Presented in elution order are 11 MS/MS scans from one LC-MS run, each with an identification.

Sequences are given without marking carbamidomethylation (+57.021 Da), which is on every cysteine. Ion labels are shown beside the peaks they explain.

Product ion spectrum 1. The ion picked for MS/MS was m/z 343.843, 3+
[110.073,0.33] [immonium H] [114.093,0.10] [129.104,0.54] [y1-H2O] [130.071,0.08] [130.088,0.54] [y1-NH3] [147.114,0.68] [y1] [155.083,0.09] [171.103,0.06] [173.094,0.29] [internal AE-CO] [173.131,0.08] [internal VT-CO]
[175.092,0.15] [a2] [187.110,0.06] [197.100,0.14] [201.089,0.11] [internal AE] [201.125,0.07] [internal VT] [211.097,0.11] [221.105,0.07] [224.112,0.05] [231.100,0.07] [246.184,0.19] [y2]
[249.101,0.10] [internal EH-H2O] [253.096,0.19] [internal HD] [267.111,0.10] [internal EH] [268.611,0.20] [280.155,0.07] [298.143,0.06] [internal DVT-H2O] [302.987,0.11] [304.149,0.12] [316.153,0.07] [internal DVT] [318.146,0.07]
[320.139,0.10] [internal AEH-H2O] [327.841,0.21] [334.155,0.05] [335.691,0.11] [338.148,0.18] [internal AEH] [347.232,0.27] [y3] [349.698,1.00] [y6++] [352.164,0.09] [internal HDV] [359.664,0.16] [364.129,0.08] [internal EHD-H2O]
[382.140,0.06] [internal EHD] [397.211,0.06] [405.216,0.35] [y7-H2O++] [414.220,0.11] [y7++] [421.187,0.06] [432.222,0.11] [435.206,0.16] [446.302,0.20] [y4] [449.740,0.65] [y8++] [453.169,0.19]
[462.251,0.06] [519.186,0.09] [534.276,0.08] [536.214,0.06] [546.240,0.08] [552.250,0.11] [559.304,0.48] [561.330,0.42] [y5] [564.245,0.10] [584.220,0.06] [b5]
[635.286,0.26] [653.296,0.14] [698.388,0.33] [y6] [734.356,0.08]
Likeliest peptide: MAEHDVTVK - 99%

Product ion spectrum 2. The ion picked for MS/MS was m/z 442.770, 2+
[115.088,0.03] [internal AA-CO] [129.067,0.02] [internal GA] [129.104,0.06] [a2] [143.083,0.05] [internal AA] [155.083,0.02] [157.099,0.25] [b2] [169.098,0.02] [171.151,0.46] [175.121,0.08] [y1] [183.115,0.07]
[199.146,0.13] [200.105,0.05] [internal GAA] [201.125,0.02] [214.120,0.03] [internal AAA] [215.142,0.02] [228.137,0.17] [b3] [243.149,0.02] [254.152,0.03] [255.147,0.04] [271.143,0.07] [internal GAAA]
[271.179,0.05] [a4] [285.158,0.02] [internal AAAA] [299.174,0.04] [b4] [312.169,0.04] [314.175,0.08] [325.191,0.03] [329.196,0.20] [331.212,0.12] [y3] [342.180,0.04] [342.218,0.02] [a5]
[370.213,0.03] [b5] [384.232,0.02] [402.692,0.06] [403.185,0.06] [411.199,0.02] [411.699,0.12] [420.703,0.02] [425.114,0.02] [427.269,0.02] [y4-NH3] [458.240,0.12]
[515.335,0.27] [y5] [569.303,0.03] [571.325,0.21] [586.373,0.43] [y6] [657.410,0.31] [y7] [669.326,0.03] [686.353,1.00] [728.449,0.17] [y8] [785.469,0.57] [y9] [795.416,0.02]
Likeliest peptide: VGAAAALGVR - 99%

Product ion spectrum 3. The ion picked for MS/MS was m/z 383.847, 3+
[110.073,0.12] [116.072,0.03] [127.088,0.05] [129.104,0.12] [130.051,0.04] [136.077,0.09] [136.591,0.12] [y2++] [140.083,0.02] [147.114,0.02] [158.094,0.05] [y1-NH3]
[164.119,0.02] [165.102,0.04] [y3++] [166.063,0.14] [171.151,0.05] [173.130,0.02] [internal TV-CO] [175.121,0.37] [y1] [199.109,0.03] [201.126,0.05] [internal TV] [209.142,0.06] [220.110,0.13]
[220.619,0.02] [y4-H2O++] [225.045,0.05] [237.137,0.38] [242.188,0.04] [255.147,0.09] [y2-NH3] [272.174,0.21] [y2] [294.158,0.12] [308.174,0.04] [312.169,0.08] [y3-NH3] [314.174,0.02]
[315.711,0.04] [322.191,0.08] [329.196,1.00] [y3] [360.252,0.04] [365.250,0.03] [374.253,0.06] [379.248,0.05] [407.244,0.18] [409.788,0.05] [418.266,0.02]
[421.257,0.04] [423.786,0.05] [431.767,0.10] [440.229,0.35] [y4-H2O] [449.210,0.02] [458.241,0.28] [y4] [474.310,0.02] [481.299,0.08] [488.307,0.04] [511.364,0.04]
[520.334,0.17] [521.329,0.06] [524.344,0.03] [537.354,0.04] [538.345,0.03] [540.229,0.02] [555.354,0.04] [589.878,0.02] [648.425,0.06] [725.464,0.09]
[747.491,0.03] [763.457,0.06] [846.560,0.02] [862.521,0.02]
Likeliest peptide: STVDMGTEGPR - 90%

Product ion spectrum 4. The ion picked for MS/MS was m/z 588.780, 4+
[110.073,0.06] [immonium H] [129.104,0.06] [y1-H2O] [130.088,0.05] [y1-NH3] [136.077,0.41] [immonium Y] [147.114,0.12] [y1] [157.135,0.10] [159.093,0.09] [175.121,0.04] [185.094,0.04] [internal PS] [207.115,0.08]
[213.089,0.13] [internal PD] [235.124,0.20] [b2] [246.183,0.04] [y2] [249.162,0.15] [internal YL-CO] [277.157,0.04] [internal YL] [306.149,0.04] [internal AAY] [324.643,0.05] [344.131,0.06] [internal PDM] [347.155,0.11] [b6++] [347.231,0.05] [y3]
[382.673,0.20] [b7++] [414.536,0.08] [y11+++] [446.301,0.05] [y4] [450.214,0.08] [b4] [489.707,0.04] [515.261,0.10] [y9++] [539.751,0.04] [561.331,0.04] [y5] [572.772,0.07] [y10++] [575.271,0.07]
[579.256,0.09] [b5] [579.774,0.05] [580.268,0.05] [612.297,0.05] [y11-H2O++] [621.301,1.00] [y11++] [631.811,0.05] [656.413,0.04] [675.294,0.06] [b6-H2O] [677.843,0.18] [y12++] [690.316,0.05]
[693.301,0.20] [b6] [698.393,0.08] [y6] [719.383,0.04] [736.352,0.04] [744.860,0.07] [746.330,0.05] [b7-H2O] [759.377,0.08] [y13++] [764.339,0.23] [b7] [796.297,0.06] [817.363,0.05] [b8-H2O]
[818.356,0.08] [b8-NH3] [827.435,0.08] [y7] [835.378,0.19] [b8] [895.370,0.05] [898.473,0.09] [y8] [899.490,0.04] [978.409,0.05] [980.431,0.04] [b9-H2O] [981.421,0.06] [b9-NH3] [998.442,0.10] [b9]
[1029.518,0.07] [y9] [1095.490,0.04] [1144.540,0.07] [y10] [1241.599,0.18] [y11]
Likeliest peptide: HPSQENAAYLPDMAEHDVTVK - 99%

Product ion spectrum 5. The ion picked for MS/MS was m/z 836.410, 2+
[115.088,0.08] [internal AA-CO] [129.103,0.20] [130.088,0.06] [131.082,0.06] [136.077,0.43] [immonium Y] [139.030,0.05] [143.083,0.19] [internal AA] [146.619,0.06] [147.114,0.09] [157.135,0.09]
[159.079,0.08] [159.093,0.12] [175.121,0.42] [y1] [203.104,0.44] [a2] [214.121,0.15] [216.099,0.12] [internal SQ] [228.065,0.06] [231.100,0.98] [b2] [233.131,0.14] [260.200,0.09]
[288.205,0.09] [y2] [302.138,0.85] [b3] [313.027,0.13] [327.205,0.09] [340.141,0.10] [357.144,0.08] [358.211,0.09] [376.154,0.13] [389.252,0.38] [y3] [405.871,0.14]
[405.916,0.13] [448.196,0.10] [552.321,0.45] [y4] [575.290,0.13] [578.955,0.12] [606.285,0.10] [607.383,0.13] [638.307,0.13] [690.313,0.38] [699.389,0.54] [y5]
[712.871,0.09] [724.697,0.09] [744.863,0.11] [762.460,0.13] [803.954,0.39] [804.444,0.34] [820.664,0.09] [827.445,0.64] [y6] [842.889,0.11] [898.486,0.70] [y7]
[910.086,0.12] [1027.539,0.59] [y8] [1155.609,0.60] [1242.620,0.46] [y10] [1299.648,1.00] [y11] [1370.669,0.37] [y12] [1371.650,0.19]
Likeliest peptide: TEAAGSQEAQFYTLR - 99%

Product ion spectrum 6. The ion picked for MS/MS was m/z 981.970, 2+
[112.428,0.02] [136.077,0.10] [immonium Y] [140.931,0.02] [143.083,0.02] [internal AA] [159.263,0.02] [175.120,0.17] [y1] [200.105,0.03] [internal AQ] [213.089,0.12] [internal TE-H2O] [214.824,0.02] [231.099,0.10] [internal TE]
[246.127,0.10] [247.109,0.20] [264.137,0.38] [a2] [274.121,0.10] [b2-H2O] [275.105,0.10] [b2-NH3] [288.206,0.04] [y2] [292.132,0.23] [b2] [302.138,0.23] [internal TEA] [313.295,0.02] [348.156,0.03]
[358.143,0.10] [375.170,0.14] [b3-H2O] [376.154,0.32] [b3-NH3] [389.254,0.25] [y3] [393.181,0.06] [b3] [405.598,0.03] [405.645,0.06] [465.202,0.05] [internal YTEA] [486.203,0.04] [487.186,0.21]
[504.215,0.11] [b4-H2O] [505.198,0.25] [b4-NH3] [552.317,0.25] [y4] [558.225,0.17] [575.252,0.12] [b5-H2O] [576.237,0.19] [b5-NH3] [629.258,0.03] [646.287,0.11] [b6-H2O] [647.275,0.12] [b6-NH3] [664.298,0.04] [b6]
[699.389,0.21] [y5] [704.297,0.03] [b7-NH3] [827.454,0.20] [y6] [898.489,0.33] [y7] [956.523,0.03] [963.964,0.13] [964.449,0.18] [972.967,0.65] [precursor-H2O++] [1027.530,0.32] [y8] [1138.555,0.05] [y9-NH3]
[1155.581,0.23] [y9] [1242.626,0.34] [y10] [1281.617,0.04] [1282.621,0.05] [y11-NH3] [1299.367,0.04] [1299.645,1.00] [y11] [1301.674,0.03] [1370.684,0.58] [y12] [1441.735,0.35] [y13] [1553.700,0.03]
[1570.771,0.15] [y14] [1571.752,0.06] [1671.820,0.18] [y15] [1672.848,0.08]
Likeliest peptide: QYTEAAGSQEAQFYTLR - 99%

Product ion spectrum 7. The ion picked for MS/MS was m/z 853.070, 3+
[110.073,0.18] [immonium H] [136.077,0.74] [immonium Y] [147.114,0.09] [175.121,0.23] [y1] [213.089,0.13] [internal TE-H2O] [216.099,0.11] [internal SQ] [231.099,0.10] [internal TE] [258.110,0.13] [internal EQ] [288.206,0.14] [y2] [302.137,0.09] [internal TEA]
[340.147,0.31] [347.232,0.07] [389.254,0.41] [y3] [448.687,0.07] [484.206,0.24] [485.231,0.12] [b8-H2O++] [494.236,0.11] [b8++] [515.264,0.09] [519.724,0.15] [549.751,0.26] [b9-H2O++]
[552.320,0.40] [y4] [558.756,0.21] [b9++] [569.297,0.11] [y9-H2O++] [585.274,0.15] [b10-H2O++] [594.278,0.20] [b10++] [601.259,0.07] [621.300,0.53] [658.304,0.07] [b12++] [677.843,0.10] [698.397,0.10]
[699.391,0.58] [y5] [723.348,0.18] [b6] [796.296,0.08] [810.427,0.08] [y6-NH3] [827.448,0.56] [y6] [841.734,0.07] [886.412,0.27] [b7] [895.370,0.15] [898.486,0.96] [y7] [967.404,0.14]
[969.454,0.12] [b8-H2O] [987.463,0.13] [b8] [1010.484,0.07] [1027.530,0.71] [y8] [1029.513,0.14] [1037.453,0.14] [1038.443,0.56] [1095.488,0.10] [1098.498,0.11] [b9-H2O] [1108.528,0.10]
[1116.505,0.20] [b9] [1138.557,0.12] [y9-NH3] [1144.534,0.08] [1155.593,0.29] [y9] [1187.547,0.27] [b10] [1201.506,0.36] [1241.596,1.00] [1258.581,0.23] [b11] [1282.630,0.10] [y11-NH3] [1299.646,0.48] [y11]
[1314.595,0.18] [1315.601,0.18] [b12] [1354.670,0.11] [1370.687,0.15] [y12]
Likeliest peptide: LNHTEQYTEAAGSQEAQFYTLR - 99%

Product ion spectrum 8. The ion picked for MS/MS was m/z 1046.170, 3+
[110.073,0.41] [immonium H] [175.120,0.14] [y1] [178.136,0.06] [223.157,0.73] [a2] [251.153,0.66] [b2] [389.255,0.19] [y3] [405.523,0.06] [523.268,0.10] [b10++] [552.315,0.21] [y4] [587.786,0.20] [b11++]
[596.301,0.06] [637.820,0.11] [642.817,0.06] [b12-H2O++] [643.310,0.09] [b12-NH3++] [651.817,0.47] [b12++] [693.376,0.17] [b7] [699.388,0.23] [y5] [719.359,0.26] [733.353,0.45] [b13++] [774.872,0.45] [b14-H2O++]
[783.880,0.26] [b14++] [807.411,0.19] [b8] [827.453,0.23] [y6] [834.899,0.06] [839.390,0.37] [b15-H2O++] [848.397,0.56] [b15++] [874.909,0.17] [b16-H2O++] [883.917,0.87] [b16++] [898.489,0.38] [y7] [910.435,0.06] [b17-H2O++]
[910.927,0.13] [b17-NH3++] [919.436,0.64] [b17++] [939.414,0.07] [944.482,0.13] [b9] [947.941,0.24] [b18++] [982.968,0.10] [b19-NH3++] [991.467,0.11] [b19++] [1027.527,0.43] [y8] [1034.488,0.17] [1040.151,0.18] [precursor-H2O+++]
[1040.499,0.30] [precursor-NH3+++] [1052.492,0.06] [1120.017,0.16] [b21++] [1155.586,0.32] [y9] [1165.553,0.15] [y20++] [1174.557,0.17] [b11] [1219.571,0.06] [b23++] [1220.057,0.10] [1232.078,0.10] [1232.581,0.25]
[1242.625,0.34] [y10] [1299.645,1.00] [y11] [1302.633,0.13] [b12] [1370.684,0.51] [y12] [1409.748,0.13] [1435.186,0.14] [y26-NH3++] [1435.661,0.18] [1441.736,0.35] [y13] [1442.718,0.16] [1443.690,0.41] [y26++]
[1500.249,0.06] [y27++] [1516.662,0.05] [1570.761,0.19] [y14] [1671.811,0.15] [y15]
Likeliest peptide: HIGSNALNHTEQYTEAAGSQEAQFYTLR - 99%

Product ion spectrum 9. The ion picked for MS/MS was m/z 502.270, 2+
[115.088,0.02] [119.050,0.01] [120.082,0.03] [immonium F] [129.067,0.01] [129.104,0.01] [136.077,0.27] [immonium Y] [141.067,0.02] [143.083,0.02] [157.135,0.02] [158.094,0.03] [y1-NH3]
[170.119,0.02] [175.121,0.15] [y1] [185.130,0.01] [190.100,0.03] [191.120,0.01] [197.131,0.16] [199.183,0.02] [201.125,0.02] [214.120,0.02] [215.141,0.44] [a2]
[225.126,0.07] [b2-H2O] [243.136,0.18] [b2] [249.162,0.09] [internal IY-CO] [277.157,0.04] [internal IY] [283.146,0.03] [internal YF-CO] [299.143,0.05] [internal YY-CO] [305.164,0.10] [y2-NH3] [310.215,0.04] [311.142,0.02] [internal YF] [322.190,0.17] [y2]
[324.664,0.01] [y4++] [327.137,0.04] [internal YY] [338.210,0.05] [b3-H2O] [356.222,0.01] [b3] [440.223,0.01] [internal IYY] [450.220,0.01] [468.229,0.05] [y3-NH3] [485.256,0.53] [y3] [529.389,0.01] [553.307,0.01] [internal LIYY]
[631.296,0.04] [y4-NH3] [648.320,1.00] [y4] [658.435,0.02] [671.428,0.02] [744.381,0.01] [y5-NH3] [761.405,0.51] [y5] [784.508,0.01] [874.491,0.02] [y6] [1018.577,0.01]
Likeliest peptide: ELIYYFR - 99%

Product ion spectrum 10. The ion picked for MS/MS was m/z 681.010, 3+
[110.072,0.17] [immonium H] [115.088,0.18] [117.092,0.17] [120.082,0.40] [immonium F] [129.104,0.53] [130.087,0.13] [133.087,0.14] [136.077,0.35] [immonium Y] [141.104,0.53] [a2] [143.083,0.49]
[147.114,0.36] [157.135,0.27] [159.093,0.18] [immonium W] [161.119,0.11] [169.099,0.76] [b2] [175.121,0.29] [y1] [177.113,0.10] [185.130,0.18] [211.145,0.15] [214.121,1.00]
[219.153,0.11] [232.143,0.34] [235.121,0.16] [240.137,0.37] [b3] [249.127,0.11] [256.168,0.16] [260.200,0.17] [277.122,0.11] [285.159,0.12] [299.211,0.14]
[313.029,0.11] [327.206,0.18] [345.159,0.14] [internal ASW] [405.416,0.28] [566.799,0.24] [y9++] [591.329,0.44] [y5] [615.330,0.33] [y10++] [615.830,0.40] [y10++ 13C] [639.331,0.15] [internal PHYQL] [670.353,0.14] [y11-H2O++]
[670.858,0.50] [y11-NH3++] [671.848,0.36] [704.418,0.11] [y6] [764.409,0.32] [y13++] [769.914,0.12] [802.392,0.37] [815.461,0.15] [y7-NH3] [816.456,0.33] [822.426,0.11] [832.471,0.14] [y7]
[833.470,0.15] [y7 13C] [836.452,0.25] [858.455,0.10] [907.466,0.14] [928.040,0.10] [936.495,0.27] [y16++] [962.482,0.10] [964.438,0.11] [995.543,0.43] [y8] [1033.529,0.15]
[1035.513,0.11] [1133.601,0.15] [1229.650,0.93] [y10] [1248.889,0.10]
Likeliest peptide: PAASWAVQPHYQLPTAFR selected as M+1 - 85%

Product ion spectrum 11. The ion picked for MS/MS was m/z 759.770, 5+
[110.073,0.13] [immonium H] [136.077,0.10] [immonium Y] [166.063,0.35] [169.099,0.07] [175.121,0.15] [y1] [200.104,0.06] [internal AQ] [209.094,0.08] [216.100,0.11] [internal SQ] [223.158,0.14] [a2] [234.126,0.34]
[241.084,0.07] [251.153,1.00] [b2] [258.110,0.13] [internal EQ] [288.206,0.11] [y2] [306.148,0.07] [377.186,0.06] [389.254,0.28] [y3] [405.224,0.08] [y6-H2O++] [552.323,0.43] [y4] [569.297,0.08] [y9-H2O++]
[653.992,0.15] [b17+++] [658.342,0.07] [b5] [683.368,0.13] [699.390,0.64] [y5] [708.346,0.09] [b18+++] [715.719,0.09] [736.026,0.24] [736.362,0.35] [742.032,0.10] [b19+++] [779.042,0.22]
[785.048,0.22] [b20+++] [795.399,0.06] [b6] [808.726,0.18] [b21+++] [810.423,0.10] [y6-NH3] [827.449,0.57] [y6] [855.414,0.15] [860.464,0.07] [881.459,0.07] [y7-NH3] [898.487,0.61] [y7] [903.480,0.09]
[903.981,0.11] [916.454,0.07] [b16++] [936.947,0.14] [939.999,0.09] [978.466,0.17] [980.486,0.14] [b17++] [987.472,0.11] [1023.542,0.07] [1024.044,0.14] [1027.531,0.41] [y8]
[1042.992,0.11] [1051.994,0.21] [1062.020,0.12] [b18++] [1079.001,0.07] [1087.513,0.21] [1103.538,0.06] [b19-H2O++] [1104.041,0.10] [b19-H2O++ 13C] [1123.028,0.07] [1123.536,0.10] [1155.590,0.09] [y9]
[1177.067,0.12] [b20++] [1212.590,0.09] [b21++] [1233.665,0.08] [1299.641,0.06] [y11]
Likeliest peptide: IHPYFHIGSNALNHTEQYTEAAGSQEAQFYTLR selected as M+1 - 90%

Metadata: In terms of species, the sample is from Homo sapiens. The spectra were recorded with HCD fragmentation.